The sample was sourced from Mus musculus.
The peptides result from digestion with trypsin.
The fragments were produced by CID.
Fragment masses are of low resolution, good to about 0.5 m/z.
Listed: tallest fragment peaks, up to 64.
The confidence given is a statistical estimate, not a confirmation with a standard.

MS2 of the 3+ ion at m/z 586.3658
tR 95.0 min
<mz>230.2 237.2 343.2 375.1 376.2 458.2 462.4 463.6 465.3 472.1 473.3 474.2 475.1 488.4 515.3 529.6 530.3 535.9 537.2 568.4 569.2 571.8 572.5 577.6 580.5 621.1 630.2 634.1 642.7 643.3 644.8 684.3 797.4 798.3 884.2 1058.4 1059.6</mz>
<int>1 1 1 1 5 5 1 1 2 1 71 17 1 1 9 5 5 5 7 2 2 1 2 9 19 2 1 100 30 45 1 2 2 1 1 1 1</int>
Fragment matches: 376.2 (y1) | 473.3 (y2) | 537.2 (y8(2+)) | 797.4 (b5) | 535.9 (b8(2+)) | 643.3 (b10(2+)) | 568.4 (y3-H2O) | 634.1 (b10-H2O(2+)) | 580.5 (prec-H2O(3+)) | 474.2 (y2 M+1) | 798.3 (b5 M+1)
Call: [+229.1629]-LLEVLSGETLPK[+229.1629], probability 90%; or [+229.1629]-IEVIQNLWRK[+229.1629], probability 5%
The fragments do not clearly separate these candidates.
Theoretical neutral mass: 1756.0752 Da; Mass error: +0.2 ppm; Share of listed intensity explained: 75%; Backbone bonds with an ion: 5 of 11; From protein: Spectrin beta chain (Sptbn2, Q68FG2); Species: Mus musculus; Stretches of unproven order: L1-V4, S6-E8, T9-L10